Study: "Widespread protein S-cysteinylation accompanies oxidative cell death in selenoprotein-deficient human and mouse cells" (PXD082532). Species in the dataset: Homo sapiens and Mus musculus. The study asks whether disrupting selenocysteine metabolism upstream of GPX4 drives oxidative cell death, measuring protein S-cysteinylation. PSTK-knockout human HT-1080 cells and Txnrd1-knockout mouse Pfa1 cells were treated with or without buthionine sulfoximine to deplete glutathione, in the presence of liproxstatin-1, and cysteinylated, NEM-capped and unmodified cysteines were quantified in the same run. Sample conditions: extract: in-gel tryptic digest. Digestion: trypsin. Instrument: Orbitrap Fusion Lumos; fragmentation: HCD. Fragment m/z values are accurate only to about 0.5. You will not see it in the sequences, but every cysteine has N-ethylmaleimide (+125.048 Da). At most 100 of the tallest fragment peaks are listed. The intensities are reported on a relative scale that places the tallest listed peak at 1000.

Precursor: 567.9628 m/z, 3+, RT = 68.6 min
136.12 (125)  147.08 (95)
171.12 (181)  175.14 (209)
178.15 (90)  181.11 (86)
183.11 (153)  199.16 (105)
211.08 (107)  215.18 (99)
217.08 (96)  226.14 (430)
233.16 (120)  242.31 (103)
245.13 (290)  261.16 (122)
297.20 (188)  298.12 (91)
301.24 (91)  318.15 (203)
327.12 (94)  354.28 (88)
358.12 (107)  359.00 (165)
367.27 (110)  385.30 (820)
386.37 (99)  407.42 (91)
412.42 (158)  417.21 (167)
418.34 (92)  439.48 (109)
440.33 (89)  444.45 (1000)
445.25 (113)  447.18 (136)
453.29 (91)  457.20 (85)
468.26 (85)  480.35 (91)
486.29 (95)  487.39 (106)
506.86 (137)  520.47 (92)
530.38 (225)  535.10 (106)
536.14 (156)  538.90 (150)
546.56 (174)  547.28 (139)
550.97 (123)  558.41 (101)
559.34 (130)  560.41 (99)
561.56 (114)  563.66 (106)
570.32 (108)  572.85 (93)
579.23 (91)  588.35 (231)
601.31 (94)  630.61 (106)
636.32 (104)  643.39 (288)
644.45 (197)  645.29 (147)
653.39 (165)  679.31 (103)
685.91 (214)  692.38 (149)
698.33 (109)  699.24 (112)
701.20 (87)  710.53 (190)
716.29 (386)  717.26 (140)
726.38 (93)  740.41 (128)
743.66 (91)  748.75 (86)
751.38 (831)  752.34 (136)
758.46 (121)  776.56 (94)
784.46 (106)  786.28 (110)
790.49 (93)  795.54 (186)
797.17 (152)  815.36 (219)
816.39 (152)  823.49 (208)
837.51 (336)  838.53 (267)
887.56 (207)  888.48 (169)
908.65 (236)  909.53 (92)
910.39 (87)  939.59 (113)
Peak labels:
y8²⁺: 444.45
b3: 385.30
b6: 716.29
y6: 643.39
y5 or b9²⁺: 530.38
b7: 815.36
y8: 887.56
y3: 318.15
y4: 417.21
b6 isotope: 717.26
y2: 261.16
b6-NH3: 699.24
b6-H2O: 698.33
b3 isotope: 386.37
b4: 486.29
y1: 147.08
b5: 601.31
y7: 790.49
b4-H2O: 468.26
Top hit: (+42.01)-VKDTDDVPM(+15.99)ILVGNK
ID confidence: high
Modifications: acetylation on the N-terminus and oxidation on M9 | Formula: C73H124N18O26S | Mass error: +0.6 ppm | Cleavages seen: 11 of 14 | Stretches of unproven order: V1-D3